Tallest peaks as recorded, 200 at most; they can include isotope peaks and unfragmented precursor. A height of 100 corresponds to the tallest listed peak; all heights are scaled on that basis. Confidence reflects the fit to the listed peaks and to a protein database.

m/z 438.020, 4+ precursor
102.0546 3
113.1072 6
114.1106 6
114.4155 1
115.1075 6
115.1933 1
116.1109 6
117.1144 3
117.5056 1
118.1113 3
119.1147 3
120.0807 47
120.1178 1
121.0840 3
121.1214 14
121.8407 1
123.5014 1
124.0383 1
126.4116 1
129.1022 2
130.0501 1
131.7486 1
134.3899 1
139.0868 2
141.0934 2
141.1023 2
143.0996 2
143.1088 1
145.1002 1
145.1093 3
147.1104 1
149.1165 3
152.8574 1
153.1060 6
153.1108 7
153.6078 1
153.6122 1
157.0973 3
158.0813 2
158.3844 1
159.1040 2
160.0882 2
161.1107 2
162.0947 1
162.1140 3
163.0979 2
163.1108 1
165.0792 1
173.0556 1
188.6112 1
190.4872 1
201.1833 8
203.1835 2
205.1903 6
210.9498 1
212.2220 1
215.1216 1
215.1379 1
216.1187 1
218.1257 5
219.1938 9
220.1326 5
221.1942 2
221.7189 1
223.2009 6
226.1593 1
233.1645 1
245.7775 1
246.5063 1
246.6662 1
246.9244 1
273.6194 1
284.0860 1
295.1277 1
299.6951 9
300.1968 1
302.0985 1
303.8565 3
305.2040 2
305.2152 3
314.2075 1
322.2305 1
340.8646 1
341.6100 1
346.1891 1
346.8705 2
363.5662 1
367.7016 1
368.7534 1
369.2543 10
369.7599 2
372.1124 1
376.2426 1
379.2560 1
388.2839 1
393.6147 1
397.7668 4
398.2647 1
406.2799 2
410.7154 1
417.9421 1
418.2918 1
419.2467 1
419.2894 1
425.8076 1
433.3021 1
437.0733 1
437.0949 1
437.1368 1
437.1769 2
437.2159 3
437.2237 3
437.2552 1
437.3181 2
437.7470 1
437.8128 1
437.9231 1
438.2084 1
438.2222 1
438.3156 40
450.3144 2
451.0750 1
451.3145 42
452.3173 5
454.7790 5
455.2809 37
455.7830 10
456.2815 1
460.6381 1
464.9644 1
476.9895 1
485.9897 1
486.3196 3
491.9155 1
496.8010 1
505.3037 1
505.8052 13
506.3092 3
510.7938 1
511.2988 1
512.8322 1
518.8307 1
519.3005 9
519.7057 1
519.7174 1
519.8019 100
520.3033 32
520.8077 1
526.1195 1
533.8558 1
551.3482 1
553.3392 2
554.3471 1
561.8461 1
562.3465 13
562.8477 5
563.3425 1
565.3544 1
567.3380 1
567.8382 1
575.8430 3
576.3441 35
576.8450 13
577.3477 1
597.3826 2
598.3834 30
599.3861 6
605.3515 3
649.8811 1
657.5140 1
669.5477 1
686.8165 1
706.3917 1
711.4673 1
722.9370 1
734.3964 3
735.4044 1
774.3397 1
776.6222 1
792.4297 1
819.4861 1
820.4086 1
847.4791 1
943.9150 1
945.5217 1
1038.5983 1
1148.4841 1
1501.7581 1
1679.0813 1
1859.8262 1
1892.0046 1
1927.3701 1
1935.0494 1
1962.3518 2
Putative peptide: (itraq8)-K(itraq8)GDELFK(itraq8) (0.99)
Mods: an iTRAQ 8-plex tag on the N-terminus, an iTRAQ 8-plex tag on K1 and an iTRAQ 8-plex tag on K7 | Intensity explained: 55% | Bond coverage: 6 of 6 | Neutral mass: 1748.051 Da | Order not shown by the fragments: none
Explained peaks: 519.8019 [b(4)^2]; 451.3145 [y(1)]; 455.2809 [b(3)^2]; 576.3441 [b(5)^2]; 520.3033 [b(4)^2 M+1]; 598.3834 [y(2)]; 121.1214 [reporter]; 576.8450 [b(5)^2 M+1]; 369.2543 [b(1)^2]; 455.7830 [b(3)^2 M+1]; 299.6951 [y(2)^2]; 599.3861 [y(2) M+1]; 116.1109 [reporter]; 114.1106 [reporter]; 113.1072 [reporter]; 115.1075 [reporter]; 452.3173 [y(1) M+1]; 397.7668 [b(2)^2]; 102.0546 [imm E]; 118.1113 [reporter]; 305.2152 [intact tag]; 117.1144 [reporter]; 119.1147 [reporter]; 369.7599 [b(1)^2 M+1]; 711.4673 [y(3)]; 649.8811 [b(6)^2]; 300.1968 [y(2)^2 M+1]; 510.7938 [b(4)-H2O^2]; 173.0556 [internal GD]; 567.3380 [b(5)-H2O^2]; 1038.5983 [b(4)]; 577.3477 [b(5)^2 M+2]; 567.8382 [b(5)-H2O^2 M+1]; 302.0985 [internal GDE]; 520.8077 [b(4)^2 M+2]; 433.3021 [y(1)-H2O]; 398.2647 [b(2)^2 M+1]; 120.1178 [reporter]; 511.2988 [b(4)-H2O^2 M+1]; 226.1593 [y(1)^2]; 284.0860 [internal GDE-H2O]; 456.2815 [b(3)^2 M+2]

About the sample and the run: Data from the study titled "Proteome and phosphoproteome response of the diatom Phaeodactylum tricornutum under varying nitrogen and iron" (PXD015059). The origin of the sample is Phaeodactylum tricornutum. Sample conditions: material: cells; fraction: fraction 2. Which instrument? LTQ Orbitrap Velos.